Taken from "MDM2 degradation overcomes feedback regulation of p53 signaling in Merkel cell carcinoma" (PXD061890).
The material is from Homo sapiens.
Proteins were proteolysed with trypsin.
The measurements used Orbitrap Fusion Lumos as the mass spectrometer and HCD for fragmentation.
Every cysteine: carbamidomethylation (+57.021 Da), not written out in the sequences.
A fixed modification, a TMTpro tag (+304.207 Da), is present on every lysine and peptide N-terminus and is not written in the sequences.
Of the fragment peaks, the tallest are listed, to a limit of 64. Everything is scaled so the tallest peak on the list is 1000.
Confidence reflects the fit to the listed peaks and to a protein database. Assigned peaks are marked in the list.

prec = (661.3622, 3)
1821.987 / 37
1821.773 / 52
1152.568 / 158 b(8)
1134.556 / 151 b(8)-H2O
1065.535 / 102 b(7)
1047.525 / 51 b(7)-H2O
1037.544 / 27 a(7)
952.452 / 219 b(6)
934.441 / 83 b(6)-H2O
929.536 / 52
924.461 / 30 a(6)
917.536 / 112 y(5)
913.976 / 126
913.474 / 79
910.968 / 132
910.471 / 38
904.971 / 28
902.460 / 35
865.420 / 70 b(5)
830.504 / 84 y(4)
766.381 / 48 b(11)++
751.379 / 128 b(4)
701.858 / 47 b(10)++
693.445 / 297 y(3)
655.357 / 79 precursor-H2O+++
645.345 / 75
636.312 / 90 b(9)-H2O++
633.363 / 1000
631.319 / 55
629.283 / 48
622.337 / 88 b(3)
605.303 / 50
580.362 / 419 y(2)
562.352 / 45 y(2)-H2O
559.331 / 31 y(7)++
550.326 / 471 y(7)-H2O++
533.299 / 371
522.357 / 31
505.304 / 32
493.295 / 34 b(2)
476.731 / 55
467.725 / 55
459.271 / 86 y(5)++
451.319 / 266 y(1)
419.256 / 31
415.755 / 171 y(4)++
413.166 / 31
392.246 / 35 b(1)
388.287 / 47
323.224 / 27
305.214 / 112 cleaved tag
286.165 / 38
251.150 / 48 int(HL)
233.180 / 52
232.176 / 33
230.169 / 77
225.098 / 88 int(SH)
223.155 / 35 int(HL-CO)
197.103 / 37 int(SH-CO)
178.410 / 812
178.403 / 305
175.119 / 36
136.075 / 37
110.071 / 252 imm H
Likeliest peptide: STEENSLSHLEK
Conf.: almost certain
PTMs: only the fixed ones
Calculated monoisotopic mass: 1981.0613 Da
Cleavages seen: 11 of 11
Source protein: Golgin subfamily B member 1 (GOLGB1, Q14789)
Residues: 2794-2805
Termini: one end was not made by the enzyme
Order not fixed by the main ion series: none